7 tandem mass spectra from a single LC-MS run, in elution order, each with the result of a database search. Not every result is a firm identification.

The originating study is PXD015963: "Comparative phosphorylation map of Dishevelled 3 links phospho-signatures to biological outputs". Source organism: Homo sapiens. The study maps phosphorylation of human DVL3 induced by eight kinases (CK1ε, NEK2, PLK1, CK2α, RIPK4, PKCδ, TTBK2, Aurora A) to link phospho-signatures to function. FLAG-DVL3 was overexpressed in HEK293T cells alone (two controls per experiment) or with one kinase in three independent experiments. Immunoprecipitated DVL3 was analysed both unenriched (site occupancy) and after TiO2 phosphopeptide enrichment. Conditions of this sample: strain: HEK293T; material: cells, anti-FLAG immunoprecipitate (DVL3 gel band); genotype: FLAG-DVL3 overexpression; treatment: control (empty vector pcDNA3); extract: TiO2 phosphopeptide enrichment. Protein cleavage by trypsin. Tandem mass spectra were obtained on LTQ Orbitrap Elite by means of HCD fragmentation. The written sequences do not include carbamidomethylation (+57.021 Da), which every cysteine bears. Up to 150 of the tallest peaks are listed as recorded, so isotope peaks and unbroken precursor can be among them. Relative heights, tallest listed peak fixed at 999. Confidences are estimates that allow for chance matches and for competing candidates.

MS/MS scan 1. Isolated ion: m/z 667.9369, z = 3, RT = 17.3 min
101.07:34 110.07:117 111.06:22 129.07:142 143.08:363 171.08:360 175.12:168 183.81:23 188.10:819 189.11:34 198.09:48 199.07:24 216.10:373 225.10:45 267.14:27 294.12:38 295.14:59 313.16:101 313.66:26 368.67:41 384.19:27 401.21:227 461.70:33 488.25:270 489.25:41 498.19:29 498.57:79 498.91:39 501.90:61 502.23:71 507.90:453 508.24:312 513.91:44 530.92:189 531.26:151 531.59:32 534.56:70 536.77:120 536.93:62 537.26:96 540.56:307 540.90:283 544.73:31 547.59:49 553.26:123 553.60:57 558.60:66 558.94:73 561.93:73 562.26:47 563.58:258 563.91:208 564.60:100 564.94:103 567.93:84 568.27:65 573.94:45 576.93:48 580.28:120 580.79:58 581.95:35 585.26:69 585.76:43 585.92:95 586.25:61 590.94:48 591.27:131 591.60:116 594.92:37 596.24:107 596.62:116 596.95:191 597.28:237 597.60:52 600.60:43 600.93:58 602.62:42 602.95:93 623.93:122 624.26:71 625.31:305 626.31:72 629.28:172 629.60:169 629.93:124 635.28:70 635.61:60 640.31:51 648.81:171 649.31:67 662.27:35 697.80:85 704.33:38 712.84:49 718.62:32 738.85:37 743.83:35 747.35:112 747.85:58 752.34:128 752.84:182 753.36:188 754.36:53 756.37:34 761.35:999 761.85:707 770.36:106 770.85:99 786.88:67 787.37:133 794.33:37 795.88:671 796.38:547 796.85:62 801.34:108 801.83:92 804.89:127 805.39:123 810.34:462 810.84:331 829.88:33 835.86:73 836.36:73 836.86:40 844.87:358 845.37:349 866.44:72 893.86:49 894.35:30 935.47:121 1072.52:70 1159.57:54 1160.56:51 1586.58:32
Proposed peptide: NTPS[Phospho]QHSHS[Phospho]IQHSPER
Match probability: 98%
Molecular formula: C75H118N28O33P2; Precursor mass error: -0.1 ppm; Bonds covered: 9 of 15; Species: Homo sapiens; Residues the ladder does not order: N1-T2, P3-Q5, S7-S9, P14-E15
Ions assigned: 101.07 -> Q immonium | 110.07 -> H immonium | 175.12 -> y1 | 188.10 -> a2 | 189.11 -> a2+i | 198.09 -> b2-H2O | 199.07 -> b2-NH3 | 216.10 -> b2 | 295.14 -> b3-H2O | 368.67 -> y6-NH3²⁺ | 384.19 -> y3-NH3 | 401.21 -> y3 | 488.25 -> y4 | 489.25 -> y4+i | 536.77 -> y9-H3PO4²⁺ | 580.28 -> y10-H3PO4²⁺ | 580.79 -> y10-H3PO4²⁺+i | 596.24 -> y14³⁺ | 625.31 -> y5 | 626.31 -> y5+i | 629.28 -> y10²⁺ | 635.28 -> prec-H3PO4³⁺ | 635.61 -> prec-H3PO4³⁺+i | 648.81 -> y11-H3PO4²⁺ | 649.31 -> y11-H3PO4²⁺+i | 697.80 -> y11²⁺ | 712.84 -> y12-H3PO4²⁺ | 753.36 -> y6 | 754.36 -> y6+i | 844.87 -> y14-H3PO4²⁺ | 845.37 -> y14-H3PO4²⁺+i | 866.44 -> y7 | 893.86 -> y14²⁺ | 935.47 -> y8-H3PO4 | 1072.52 -> y9-H3PO4 | 1159.57 -> y10-H3PO4

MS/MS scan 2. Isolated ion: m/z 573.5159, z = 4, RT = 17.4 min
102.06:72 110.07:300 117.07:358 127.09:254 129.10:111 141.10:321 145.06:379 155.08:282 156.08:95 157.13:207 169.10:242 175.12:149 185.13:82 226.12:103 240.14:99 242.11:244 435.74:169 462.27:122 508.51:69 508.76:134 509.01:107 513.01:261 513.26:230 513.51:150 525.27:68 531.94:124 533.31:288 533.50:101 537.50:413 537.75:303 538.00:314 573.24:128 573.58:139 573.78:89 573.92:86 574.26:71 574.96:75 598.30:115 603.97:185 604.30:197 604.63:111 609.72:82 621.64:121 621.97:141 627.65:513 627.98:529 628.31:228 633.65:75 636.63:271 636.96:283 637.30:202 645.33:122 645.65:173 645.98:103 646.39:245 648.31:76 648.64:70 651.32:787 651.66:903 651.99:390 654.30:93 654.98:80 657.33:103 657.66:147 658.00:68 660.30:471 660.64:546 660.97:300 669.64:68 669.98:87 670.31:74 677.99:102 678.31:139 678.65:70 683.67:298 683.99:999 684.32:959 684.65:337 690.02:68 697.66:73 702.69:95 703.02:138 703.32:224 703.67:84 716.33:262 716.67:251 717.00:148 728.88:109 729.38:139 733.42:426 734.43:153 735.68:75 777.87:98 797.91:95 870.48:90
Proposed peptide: SGPAASEHS[Phospho]HRSHHSLASSLR
Match probability: 55%
Could also be: SGPAASEHSHRS[Phospho]HHSLASSLR [40%]
Too few site-determining ions to place the modification firmly.
Species: Homo sapiens
Ions assigned under the best match: 102.06 -> E immonium | 110.07 -> H immonium | 117.07 -> a2 | 145.06 -> b2 | 175.12 -> y1 | 226.12 -> internal GPA | 240.14 -> internal PAA | 242.11 -> b3 | 435.74 -> y8²⁺ | 462.27 -> y4 | 533.31 -> y5 | 537.50 -> y19⁴⁺ | 537.75 -> y19⁴⁺+i | 538.00 -> y19⁴⁺+2i | 636.63 -> y16³⁺ | 636.96 -> y16³⁺+i | 637.30 -> y16³⁺+2i | 646.39 -> y6 | 660.30 -> y17³⁺ | 660.64 -> y17³⁺+i | 660.97 -> y17³⁺+2i | 683.99 -> y18³⁺ | 684.32 -> y18³⁺+i | 684.65 -> y18³⁺+2i | 716.33 -> y19³⁺ | 716.67 -> y19³⁺+i | 717.00 -> y19³⁺+2i | 728.88 -> y13-H3PO4²⁺ | 733.42 -> y7 | 777.87 -> y13²⁺ | 870.48 -> y8

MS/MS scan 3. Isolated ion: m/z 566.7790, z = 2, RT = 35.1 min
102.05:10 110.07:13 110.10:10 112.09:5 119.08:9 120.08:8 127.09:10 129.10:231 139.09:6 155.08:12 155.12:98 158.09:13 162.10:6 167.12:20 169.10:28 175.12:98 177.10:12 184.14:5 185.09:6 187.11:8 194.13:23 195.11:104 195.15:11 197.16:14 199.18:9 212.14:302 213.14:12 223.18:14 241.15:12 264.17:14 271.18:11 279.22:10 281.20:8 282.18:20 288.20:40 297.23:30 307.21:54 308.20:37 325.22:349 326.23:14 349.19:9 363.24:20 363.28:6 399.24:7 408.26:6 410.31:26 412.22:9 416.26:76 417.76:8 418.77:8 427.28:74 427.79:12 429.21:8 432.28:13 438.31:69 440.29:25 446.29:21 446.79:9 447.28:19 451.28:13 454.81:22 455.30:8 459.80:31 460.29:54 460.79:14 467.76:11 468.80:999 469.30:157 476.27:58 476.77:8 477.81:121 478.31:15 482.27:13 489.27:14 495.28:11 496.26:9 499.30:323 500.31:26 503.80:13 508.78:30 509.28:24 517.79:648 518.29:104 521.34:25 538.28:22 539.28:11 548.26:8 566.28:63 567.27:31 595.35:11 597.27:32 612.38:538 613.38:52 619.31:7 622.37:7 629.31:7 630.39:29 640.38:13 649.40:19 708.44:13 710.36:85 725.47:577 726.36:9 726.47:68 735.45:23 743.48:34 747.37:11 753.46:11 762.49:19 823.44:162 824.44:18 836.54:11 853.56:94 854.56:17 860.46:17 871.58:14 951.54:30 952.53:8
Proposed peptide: T[Phospho]KLIT[Phospho]QLR
Match probability: 99%
Molecular formula: C43H83N13O18P2; Precursor mass error: -1.7 ppm; Bonds covered: 7 of 7; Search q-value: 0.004; Species: Homo sapiens; Residues the ladder does not order: none
Ions assigned: 112.09 -> R-NH3 immonium | 158.09 -> y1-NH3 | 175.12 -> y1 | 212.14 -> b2-H3PO4 | 213.14 -> b2-H3PO4+i | 271.18 -> y2-NH3 | 288.20 -> y2 | 325.22 -> b3-H3PO4 | 326.23 -> b3-H3PO4+i | 363.24 -> y6-H3PO4²⁺ | 399.24 -> y3-NH3 | 416.26 -> y3 | 427.28 -> y7-H3PO4²⁺ | 427.79 -> y7-H3PO4²⁺+i | 438.31 -> b4-H3PO4 | 467.76 -> y7-NH3²⁺ | 476.27 -> y7²⁺ | 476.77 -> y7²⁺+i | 499.30 -> y4-H3PO4 | 500.31 -> y4-H3PO4+i | 517.79 -> prec-H3PO4²⁺ | 518.29 -> prec-H3PO4²⁺+i | 597.27 -> y4 | 612.38 -> y5-H3PO4 | 613.38 -> y5-H3PO4+i | 619.31 -> b5-H3PO4 | 710.36 -> y5 | 725.47 -> y6-H3PO4 | 726.47 -> y6-H3PO4+i | 823.44 -> y6 | 824.44 -> y6+i | 853.56 -> y7-H3PO4 | 854.56 -> y7-H3PO4+i | 860.46 -> b7-H3PO4 | 951.54 -> y7

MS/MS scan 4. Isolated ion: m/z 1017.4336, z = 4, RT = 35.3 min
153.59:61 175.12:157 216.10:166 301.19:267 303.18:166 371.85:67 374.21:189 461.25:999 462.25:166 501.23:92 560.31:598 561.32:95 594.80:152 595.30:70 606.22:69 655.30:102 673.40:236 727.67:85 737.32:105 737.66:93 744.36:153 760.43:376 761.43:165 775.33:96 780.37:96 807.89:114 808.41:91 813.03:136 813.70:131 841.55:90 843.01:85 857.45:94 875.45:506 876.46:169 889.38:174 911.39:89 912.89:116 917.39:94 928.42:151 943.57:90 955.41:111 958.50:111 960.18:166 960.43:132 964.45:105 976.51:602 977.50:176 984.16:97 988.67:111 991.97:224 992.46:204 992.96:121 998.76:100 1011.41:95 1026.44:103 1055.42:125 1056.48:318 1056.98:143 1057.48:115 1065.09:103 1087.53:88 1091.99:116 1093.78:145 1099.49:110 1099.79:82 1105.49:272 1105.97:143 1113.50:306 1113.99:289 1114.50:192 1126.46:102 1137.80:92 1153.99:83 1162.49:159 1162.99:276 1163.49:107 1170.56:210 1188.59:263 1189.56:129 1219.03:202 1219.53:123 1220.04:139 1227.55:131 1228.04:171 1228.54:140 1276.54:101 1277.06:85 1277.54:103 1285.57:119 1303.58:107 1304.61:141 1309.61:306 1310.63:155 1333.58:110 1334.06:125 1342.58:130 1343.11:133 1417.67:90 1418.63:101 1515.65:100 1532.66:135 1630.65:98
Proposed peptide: TGGIGDSRPPSFHPHAGGGS[Phospho]QENLDNDT[Phospho]ETDSLVSAQR
Match probability: 90%
Could also be: TGGIGDSRPPSFHPHAGGGS[Phospho]QENLDNDTET[Phospho]DSLVSAQR [5%]
Too few site-determining ions to place the modification firmly.
Molecular formula: C160H250N52O69P2; Precursor mass error: -1.8 ppm; Bonds covered: 19 of 37; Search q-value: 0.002; Species: Homo sapiens; Residues the ladder does not order: T1-G3, I4-D6, S7-R8, P9-H13, P14-A16, G17-E22, D27-E29
Ions assigned under the best match: 175.12 -> y1 | 216.10 -> b3 | 303.18 -> y2 | 374.21 -> y3 | 461.25 -> y4 | 462.25 -> y4+i | 501.23 -> b6 | 560.31 -> y5 | 561.32 -> y5+i | 594.80 -> y11-H3PO4²⁺ | 595.30 -> y11-H3PO4²⁺+i | 655.30 -> b13²⁺ | 673.40 -> y6 | 737.32 -> b22³⁺ | 744.36 -> b8 | 760.43 -> y7 | 761.43 -> y7+i | 775.33 -> b23³⁺ | 807.89 -> b16²⁺ | 813.03 -> b24³⁺ | 857.45 -> y8-H2O | 875.45 -> y8 | 876.46 -> y8+i | 889.38 -> b26³⁺ | 958.50 -> y9-H2O | 976.51 -> y9 | 991.97 -> b21-H3PO4²⁺ | 1056.48 -> b22-H3PO4²⁺ | 1056.98 -> b22-H3PO4²⁺+i | 1057.48 -> b22-H3PO4²⁺+2i | 1087.53 -> y10-H2O | 1105.49 -> b22²⁺ | 1113.50 -> b23-H3PO4²⁺ | 1153.99 -> b23-NH3²⁺ | 1162.49 -> b23²⁺ | 1162.99 -> b23²⁺+i | 1163.49 -> b23²⁺+2i | 1188.59 -> y11-H3PO4 | 1219.03 -> b24²⁺ | 1219.53 -> b24²⁺+i | 1220.04 -> b24²⁺+2i | 1227.55 -> b25-H3PO4²⁺ | 1228.04 -> b25-H3PO4²⁺+i | 1228.54 -> b25-H3PO4²⁺+2i | 1276.54 -> b25²⁺ | 1303.58 -> y12-H3PO4 | 1309.61 -> b13 | 1310.63 -> b13+i | 1333.58 -> b26²⁺ | 1417.67 -> y13-H3PO4 | 1515.65 -> y13 | 1532.66 -> y14-H3PO4 | 1630.65 -> y14

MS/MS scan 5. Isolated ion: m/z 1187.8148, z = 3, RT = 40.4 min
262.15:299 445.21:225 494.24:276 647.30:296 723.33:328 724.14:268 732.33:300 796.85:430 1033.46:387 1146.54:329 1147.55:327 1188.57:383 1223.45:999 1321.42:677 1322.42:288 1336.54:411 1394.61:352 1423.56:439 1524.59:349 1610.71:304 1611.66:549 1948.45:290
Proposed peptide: HLAGYESSSTLM[Oxidation]TSELESTSLGDS[Phospho]DEEDTMSR
Match probability: 85%
Molecular formula: C139H222N37O66PS2; Precursor mass error: -3.0 ppm; Bonds covered: 8 of 31; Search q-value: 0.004; Species: Homo sapiens; Residues the ladder does not order: H1-T10, S14-E15, L16-L21, G22-D28, T29-M30, S31-R32
Ions assigned: 262.15 -> y2 | 494.24 -> y4 | 647.30 -> b12²⁺ | 732.33 -> b14-H2O²⁺ | 796.85 -> b15-H2O²⁺ | 1033.46 -> b10 | 1146.54 -> b11 | 1147.55 -> b11+i | 1223.45 -> y11-H3PO4 | 1321.42 -> y11 | 1322.42 -> y11+i | 1336.54 -> y12-H3PO4 | 1394.61 -> b13 | 1423.56 -> y13-H3PO4 | 1524.59 -> y14-H3PO4 | 1610.71 -> b15 | 1611.66 -> y15-H3PO4

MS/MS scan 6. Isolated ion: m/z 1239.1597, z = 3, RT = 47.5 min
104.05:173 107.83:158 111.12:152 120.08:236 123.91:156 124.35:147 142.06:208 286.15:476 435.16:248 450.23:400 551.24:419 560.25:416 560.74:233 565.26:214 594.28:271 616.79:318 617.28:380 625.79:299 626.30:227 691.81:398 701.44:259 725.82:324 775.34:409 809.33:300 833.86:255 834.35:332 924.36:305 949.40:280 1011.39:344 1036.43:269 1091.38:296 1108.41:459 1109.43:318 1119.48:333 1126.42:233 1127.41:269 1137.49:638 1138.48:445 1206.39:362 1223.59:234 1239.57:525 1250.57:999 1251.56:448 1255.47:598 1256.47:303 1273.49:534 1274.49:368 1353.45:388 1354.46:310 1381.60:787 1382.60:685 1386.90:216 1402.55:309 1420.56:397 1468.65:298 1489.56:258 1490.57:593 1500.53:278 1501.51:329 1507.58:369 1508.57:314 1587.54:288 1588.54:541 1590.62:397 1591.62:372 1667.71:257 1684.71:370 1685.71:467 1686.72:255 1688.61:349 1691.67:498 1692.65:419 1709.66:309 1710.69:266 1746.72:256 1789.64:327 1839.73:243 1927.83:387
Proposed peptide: REPGGYDSSSTLMSSELETTSFFDS[Phospho]DEDDSTSR
Match probability: 60%
Could also be: REPGGYDSSSTLMSSELETTS[Phospho]FFDSDEDDSTSR [20%]; REPGGYDSSSTLMSSELETT[Phospho]SFFDSDEDDSTSR [15%]
Too few site-determining ions to place the modification firmly.
Species: Homo sapiens
Ions assigned under the best match: 104.05 -> M immonium | 120.08 -> F immonium | 286.15 -> b2 | 435.16 -> internal MSSE | 450.23 -> y4 | 560.25 -> b11-H2O²⁺ | 560.74 -> b11-NH3²⁺ | 565.26 -> y5 | 616.79 -> b12-H2O²⁺ | 617.28 -> b12-NH3²⁺ | 625.79 -> b12²⁺ | 626.30 -> b12²⁺+i | 725.82 -> b14-H2O²⁺ | 775.34 -> b7 | 809.33 -> y7 | 833.86 -> b16-H2O²⁺ | 834.35 -> b16-NH3²⁺ | 924.36 -> y8 | 949.40 -> b9 | 1036.43 -> b10 | 1091.38 -> y9 | 1108.41 -> y10-H3PO4 | 1119.48 -> b11-H2O | 1137.49 -> b11 | 1206.39 -> y10 | 1250.57 -> b12 | 1251.56 -> b12+i | 1255.47 -> y11-H3PO4 | 1256.47 -> y11-H3PO4+i | 1353.45 -> y11 | 1354.46 -> y11+i | 1381.60 -> b13 | 1382.60 -> b13+i | 1402.55 -> y12-H3PO4 | 1468.65 -> b14 | 1489.56 -> y13-H3PO4 | 1500.53 -> y12 | 1587.54 -> y13 | 1588.54 -> y13+i | 1590.62 -> y14-H3PO4 | 1591.62 -> y14-H3PO4+i | 1667.71 -> b16-NH3 | 1684.71 -> b16 | 1685.71 -> b16+i | 1686.72 -> b16+2i | 1688.61 -> y14 | 1691.67 -> y15-H3PO4 | 1789.64 -> y15

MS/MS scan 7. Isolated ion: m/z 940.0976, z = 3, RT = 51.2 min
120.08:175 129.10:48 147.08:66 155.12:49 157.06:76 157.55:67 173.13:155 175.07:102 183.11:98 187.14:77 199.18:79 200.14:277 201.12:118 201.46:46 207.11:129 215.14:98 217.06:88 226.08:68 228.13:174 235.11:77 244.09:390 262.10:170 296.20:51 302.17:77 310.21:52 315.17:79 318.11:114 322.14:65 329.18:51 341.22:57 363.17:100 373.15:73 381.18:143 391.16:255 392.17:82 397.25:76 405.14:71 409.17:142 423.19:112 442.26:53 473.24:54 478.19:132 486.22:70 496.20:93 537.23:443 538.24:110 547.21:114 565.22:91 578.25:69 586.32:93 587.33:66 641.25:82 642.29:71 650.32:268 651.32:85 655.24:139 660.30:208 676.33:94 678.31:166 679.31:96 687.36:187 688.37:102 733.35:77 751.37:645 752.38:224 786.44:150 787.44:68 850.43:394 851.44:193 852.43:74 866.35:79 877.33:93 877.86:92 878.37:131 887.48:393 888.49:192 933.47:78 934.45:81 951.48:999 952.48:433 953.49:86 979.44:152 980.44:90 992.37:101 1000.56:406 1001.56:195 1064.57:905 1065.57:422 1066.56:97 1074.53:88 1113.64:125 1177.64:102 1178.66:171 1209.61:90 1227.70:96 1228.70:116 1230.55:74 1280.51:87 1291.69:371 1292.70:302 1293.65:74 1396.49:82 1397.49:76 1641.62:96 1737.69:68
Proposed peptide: SSSFSS[Phospho]ITDSTM[Oxidation]SLNIITVTLNM[Oxidation]EK
Match probability: 40%
Could also be: SSSFSSIT[Phospho]DSTM[Oxidation]SLNIITVTLNM[Oxidation]EK [25%]; SSSFSSITDS[Phospho]TM[Oxidation]SLNIITVTLNM[Oxidation]EK [15%]; SSSFSSITDST[Phospho]M[Oxidation]SLNIITVTLNM[Oxidation]EK [10%]
Too few site-determining ions to place the modification firmly.
Species: Homo sapiens
Ions assigned under the best match: 120.08 -> F immonium | 129.10 -> y1-H2O | 147.08 -> a2 | 157.06 -> b2-H2O | 173.13 -> internal SL-CO | 175.07 -> b2 | 183.11 -> internal SL-H2O | 187.14 -> internal IT-CO | 200.14 -> internal LN-CO | 201.12 -> internal SL | 207.11 -> internal SF-CO | 215.14 -> internal IT | 228.13 -> internal LN | 235.11 -> internal SF | 244.09 -> b3-H2O | 262.10 -> b3 | 315.17 -> internal SLN | 322.14 -> internal SSF | 329.18 -> internal TLN | 341.22 -> internal LNI | 381.18 -> a4 | 391.16 -> b4-H2O | 392.17 -> b4-H2O+i | 409.17 -> b4 | 423.19 -> y3 | 442.26 -> internal NIIT | 473.24 -> y4-CH4SO | 478.19 -> b5-H2O | 496.20 -> b5 | 537.23 -> y4 | 538.24 -> y4+i | 565.22 -> b6-H3PO4 | 586.32 -> y5-CH4SO | 650.32 -> y5 | 651.32 -> y5+i | 678.31 -> b7-H3PO4 | 679.31 -> b7-H3PO4+i | 687.36 -> y6-CH4SO | 688.37 -> y6-CH4SO+i | 733.35 -> y6-H2O | 751.37 -> y6 | 850.43 -> y7 | 851.44 -> y7+i | 877.33 -> b8 | 887.48 -> y8-CH4SO | 888.49 -> y8-CH4SO+i | 933.47 -> y8-H2O | 934.45 -> y8-NH3 | 951.48 -> y8 | 952.48 -> y8+i | 953.49 -> y8+2i | 992.37 -> b9 | 1000.56 -> y9-CH4SO | 1001.56 -> y9-CH4SO+i | 1064.57 -> y9 | 1065.57 -> y9+i | 1177.64 -> y10 | 1227.70 -> y11-CH4SO | 1228.70 -> y11-CH4SO+i | 1291.69 -> y11 | 1292.70 -> y11+i | 1396.49 -> b13-H2O | 1397.49 -> b13-H2O+i | 1641.62 -> b15 | 1737.69 -> b16-NH3